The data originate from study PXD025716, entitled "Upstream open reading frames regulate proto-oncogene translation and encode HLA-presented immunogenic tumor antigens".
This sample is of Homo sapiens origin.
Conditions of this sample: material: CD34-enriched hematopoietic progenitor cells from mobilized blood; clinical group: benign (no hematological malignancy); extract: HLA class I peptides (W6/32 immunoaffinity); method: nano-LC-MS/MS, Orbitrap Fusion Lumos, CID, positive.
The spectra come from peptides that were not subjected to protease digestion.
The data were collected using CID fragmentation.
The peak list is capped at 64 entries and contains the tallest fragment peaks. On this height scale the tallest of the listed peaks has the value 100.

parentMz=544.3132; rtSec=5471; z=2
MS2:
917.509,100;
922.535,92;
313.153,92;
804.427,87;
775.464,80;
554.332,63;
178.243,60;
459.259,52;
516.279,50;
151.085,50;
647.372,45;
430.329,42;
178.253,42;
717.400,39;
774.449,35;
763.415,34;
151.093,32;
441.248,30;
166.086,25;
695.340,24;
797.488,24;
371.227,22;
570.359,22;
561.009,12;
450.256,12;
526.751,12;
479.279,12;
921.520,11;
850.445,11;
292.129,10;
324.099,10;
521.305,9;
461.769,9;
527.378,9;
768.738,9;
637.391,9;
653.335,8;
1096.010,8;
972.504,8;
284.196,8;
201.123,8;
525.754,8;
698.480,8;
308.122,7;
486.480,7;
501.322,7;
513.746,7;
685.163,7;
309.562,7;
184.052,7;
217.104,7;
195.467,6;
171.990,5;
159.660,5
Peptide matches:
  AVLSYLKFF [very high, 99%]
Matched intensity: 58% | Protein: Protein O-mannosyl-transferase 1 (POMT1, Q9Y6A1) | Position in protein: 166-174 | Precursor neutral mass: 1086.612 Da | Order not fixed by the main ion series: A1-V2
Labelled peaks: y1+ at 166.086; y2+ at 313.153; y3+ at 441.248; y4+ at 554.332; y5+ at 717.400; y6+ at 804.427; y7+ at 917.509; y7++ at 459.259; b3+ at 284.196; b4+ at 371.227; b6+ at 647.372; b7+ at 775.464; b8+ at 922.535; b8++ at 461.769; y7-H2O++ at 450.256; b5-H2O+ at 516.279; int LS at 201.123